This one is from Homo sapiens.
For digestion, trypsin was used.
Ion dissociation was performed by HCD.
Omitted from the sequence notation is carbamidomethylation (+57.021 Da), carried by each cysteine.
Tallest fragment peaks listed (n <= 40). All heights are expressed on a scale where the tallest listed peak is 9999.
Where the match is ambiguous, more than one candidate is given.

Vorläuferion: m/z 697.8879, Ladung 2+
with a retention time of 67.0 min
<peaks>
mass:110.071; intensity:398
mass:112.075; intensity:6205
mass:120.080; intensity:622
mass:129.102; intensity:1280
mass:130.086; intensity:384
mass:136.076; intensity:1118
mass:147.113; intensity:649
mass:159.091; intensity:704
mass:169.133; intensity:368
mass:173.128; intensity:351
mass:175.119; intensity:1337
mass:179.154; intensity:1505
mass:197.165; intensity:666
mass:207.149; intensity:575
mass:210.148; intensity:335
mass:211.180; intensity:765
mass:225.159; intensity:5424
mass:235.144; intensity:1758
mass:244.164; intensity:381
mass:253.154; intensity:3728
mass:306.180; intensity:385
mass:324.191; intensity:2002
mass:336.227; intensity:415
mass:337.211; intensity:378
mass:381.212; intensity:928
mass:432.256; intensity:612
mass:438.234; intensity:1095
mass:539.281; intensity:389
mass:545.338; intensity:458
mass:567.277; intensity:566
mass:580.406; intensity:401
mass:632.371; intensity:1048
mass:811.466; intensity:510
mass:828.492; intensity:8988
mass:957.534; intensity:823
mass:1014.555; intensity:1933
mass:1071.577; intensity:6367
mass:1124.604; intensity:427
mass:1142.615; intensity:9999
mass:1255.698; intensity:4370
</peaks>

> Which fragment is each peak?
175.119 (y1 +R), 432.256 (y4 +GSL), 545.338 (y5 +L), 632.371 (y6 +S), 828.492 (y8 +PV), 957.534 (y9 +E), 1014.555 (y10 +G), 1071.577 (y11 +G), 1142.615 (y12 +A), 1255.698 (y13 +L), 253.154 (b2 +[+42.0106]-PL), 324.191 (b3 +A), 381.212 (b4 +G), 438.234 (b5 +G), 567.277 (b6 +E), 811.466 (y8-NH3), 1124.604 (y12-H2O), 235.144 (b2-H2O), 306.180 (b3-H2O), 112.075 (a1), 225.159 (a2), 539.281 (a6)

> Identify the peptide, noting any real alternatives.
[+42.0106]-PLAGGEPVSLGSLR
Chance of being right: 99%